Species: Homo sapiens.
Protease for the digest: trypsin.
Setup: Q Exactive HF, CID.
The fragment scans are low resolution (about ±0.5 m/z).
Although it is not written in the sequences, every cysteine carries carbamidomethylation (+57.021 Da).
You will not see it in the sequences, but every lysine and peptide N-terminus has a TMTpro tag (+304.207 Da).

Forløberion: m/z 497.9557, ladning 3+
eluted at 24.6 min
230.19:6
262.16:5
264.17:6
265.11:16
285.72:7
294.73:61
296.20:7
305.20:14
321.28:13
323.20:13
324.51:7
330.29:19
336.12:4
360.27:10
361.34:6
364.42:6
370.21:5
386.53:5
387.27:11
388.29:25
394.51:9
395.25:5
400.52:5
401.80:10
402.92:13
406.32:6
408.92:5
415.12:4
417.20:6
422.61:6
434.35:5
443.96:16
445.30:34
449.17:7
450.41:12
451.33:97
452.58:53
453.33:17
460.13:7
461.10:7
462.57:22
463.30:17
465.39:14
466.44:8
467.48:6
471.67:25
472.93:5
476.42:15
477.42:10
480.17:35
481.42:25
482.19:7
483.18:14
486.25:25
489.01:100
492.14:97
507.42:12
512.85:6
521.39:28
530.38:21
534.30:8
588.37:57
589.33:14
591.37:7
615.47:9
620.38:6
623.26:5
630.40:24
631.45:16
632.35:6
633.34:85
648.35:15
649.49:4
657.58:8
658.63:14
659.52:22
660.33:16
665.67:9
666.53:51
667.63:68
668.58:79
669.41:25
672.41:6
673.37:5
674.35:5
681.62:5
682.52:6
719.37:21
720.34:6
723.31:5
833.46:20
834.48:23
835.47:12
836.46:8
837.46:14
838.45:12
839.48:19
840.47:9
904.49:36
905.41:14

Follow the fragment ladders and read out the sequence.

The neutral mass calculated from the precursor m/z 497.9557 and charge 3+ is 1490.845 Da.

y fragments, read from the C-terminus, starting with one water and one proton (19.018):
y1 451.33: +432.31 = K(+304.21)
y2 588.37: +137.04 = H
y3 659.52: +71.15 = A
Mass difference, last y ion to MH+: 832.33 = a gap (residues unknown)

Beginning at a proton (1.007), read the b ions from the N-terminus:
b1 406.32: +405.31 = T with the terminal +304.21
b2 534.30: +127.98 = Q
b3 591.37: +57.07 = G
b4 648.35: +56.98 = G
b5 719.37: +71.02 = A
b6 833.46: +114.09 = N
b7 904.49: +71.03 = A
Beyond the last b ion, up to the whole peptide (MH+, less water): 569.35 = a gap that could be H + K(+304.21)

The peptide assignment is TQGGANAHK, for which the calculated mass is 1490.845 Da.

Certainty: near certain, 99%
Ions assigned: 451.33 -> y1 | 588.37 -> y2 | 294.73 -> y2^2 | 659.52 -> y3 | 387.27 -> y4^2 | 480.17 -> y7^2 | 406.32 -> b1 | 534.30 -> b2 | 591.37 -> b3 | 648.35 -> b4 | 719.37 -> b5 | 360.27 -> b5^2 | 833.46 -> b6 | 417.20 -> b6^2 | 904.49 -> b7 | 521.39 -> b8^2 | 434.35 -> y1-NH3 | 630.40 -> b4-H2O | 492.14 -> parent-H2O^3 | 589.33 -> y2 13C | 649.49 -> b4 13C | 720.34 -> b5 13C | 905.41 -> b7 13C